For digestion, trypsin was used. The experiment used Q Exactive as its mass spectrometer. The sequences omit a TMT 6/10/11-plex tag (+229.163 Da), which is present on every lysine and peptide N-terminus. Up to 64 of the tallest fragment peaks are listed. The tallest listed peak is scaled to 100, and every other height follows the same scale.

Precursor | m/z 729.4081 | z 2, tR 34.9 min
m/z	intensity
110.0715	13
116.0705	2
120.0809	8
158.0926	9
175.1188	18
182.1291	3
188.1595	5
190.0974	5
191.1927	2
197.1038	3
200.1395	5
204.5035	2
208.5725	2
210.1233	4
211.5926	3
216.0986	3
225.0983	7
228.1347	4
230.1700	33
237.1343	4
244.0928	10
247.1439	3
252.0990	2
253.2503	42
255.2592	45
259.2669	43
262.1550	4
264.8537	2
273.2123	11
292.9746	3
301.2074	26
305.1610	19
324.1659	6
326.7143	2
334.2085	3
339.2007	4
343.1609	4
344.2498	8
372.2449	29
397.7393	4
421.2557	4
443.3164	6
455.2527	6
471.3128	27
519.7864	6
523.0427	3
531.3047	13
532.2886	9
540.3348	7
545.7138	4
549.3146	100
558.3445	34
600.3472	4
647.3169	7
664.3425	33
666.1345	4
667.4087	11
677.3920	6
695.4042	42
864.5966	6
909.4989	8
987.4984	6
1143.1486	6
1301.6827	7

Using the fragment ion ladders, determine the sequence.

With a charge of 2+, the precursor at m/z 729.4081 amounts to 1456.802 Da as a neutral molecule.

Reading the y ions from the C-terminus, with water plus a proton (19.018) as the start:
y1 175.1188: +156.1010 = R
y3 421.2557: +246.1369 = possibly F + V (order not shown)
y4 549.3146: +128.0589 = Q
y5 664.3425: +115.0279 = possibly D
y? 987.4984: +323.1559 = possibly H + W (order not shown)
Last y -> MH+ (whole peptide): 470.31 = possibly L/I + Q, after taking off the terminal +229.16 (order not shown)

Reading from the N-terminal end, the b series starts at a proton (1.007):
b1 301.2074: +300.2001 = A with the terminal +229.16
b2 372.2449: +71.0375 = A
b3 471.3128: +99.0679 = V
b4 558.3445: +87.0317 = S
b5 695.4042: +137.0597 = H
b7 909.4989: +214.0947 = possibly D + V (order not shown)

b 695.4042 plus y 664.3425 differs from the neutral mass plus two protons by 99.07 = V

Putting the steps together: AAVSHV[115.0279]Q[246.1369]R. This is not a full sequence.

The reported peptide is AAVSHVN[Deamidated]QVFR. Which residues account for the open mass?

N[Deamidated] accounts for the 115.0279 gap (calc. 115.027).
VF accounts for the 246.1369 gap (calc. 246.137).
Its calculated mass is 1456.799 Da, and the precursor gives 1456.802.

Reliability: 99%
What each peak is:
* 549.31 = y4
* 695.40 = b5
* 558.34 = b4
* 230.17 = cleaved tag
* 664.34 = y5
* 372.24 = b2
* 471.31 = b3
* 301.21 = b1
* 305.16 = y2-17
* 175.12 = y1
* 110.07 = H immonium
* 531.30 = y4-18
* 667.41 = a5
* 273.21 = a1
* 244.09 = int. N[Deamidated]Q
* 532.29 = y4-17
* 158.09 = y1-17
* 909.50 = b7
* 120.08 = F immonium
* 344.25 = a2
* 540.33 = b4-18
* 225.10 = int. SH
* 647.32 = y5-17
* 455.25 = b7(2+)
* 677.39 = b5-18
* 324.17 = int. VSH
* 987.50 = y8
* 443.32 = a3
* 200.14 = int. QV-28
* 339.20 = b5-18(2+)
* 228.13 = int. QV
* 397.74 = b6(2+)
* 343.16 = int. VN[Deamidated]Q
* 237.13 = int. HV
* 421.26 = y3
* 197.10 = int. SH-28
* 247.14 = int. VF
* 216.10 = int. N[Deamidated]Q-28